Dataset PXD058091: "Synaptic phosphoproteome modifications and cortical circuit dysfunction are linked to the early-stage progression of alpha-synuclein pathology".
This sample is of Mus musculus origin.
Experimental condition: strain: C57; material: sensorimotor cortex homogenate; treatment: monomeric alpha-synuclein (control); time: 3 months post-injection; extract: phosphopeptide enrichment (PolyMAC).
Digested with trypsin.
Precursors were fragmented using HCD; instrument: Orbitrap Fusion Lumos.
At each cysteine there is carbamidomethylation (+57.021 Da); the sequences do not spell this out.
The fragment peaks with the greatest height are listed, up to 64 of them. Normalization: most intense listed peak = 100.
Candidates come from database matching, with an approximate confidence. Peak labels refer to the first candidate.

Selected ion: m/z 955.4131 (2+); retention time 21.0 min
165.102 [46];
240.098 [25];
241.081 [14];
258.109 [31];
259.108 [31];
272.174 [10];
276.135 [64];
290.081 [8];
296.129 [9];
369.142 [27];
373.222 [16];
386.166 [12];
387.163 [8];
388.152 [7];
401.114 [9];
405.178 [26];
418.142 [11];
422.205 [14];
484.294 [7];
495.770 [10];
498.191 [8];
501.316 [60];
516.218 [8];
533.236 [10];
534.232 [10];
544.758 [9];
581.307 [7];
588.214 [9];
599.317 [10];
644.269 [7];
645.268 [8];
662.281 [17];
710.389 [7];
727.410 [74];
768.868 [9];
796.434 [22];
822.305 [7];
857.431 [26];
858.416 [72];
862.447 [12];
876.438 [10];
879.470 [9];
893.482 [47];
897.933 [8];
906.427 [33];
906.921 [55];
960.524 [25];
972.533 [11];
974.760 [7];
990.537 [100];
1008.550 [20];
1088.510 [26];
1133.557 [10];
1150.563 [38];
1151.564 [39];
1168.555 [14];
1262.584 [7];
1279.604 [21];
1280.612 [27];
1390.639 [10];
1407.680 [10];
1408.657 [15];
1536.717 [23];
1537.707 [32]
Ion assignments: 501.316: y4 | 727.410: y6 | 1088.510: y9 | 544.758: y9++ | 276.135: b2 | 405.178: b3 | 533.236: b4 | 662.281: b5 | 822.305: b6 | 484.294: y4-NH3 | 710.389: y6-NH3 | 796.434: y7-H3PO4 | 893.482: y8-H3PO4 | 990.537: y9-H3PO4 | 495.770: y9-H3PO4++ | 1150.563: y10-H3PO4 | 1279.604: y11-H3PO4 | 1407.680: y12-H3PO4 | 1536.717: y13-H3PO4 | 768.868: y13-H3PO4++ | 259.108: b2-NH3 | 387.163: b3-H2O | 388.152: b3-NH3 | 644.269: b5-H2O | 906.427: parent-H3PO4++ | 240.098: internal QE-H2O | 258.109: internal QE | 290.081: internal EC | 386.166: internal QEQ | 418.142: internal QEC | 581.307: internal PEPTR | 906.921: parent-H3PO4++ M+1 | 1151.564: y10-H3PO4 M+1 | 1280.612: y11-H3PO4 M+1 | 1537.707: y13-H3PO4 M+1
Interpretation: FQEQECPPS[+79.9663]PEPTRK [near certain, 99%]
Cleavages seen: 7 of 14; Measured neutral mass: 1908.812 Da; Residues whose order the peaks leave open: F1-Q2, P7-S9, P10-E11, P12-K15